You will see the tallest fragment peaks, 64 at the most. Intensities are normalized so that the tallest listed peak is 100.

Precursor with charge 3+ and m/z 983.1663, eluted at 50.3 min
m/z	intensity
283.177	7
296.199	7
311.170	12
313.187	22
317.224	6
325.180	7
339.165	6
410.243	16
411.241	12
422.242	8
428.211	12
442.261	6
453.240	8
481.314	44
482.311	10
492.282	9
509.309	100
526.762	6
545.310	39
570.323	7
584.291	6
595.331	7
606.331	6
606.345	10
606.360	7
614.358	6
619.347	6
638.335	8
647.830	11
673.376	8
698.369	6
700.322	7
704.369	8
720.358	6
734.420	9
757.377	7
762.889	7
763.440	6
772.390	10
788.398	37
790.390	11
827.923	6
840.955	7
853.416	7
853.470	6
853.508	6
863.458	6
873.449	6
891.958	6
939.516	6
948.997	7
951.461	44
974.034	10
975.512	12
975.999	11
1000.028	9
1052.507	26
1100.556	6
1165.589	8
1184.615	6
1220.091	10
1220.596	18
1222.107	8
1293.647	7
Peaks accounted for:
internal VNP 311.170
b3 313.187
y3 317.224
b4 410.243
internal PVPQ 422.242
internal PQTT 428.211
a5 481.314
b5-NH3 492.282
b5 509.309
y5 545.310
b6 606.360
y12-NH3++ 638.335
y7 673.376
b7 734.420
y16++ 853.416
b11 1184.615
Candidates, best first:
  VVNPVPQTTFTGENGLQLTYNGAPMLGK as its M+1 isotope 80%
Precursor neutral mass: 2946.477 Da (M+1 peak)

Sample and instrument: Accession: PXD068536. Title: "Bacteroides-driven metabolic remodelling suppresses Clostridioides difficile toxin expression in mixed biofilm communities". Species of origin: Phocaeicola dorei CL02T00C15. Experimental condition: strain: CL02T00C15; medium: SAB+ broth. The proteins were cleaved with trypsin. The spectra were recorded on timsTOF Pro.